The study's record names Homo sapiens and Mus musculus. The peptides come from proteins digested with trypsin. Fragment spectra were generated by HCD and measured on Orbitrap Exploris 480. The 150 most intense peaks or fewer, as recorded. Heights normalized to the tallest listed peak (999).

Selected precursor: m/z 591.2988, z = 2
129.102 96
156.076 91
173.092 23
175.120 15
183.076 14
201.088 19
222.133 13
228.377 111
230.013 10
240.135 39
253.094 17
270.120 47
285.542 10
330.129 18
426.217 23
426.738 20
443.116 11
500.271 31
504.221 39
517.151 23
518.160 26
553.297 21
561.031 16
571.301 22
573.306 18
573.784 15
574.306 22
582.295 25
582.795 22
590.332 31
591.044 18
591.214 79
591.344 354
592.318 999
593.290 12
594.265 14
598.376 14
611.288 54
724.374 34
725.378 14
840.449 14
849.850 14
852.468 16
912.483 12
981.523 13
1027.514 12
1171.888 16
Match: EAEKLGQGVNH - 99%
Modified residues: none | Mass error: -0.5 ppm | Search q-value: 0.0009 | Protein match: Suprabasin (SBSN, Q6UWP8) | Protein positions: 490-500 | Protein's organism: Homo sapiens | Residues the ladder does not order: E1-A2, G6-Q7, G8-V9
Fragment annotation: y1 (156.076) | a2 (173.092) | b2-H2O (183.076) | b2 (201.088) | y2-NH3 (253.094) | y2 (270.120) | b3 (330.129) | y4 (426.217) | y8^2+ (426.738) | b5-H2O (553.297) | b5 (571.301) | parent-H2O^2+ (582.295) | parent-H2O^2+ M+1 (582.795) | y6-NH3 (594.265) | y6 (611.288) | y7 (724.374) | y7 M+1 (725.378) | y8 (852.468) | b9 (912.483) | y9 (981.523)